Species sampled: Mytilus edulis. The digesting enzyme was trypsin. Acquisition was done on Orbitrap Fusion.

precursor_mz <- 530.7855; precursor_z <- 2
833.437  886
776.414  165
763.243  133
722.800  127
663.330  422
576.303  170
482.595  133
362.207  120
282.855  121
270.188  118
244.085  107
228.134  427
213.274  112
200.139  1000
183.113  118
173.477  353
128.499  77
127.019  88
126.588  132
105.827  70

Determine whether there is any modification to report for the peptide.
None.

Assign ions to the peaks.
362.207 y3 +NTK | 576.303 y5 +VD | 663.330 y6 +S | 776.414 y7 +L | 833.437 y8 +G | 228.134 b2 +NL | 200.139 a2

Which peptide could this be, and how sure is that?
NLGLSVDNTK
Confidence: 0.99
Other contenders: none close

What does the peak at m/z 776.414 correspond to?
Ion y7 is the peak at m/z 776.414: the last 7 residues (LSVDNTK), charge 1+.

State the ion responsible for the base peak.
The m/z 200.139 peak is a2, meaning the first 2 residues (NL), charge 1+, minus CO.

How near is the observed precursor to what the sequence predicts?
From the calculated m/z, 530.7853, an error of +0.4 ppm follows.

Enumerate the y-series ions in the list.
y3, y5, y6, y7 and y8.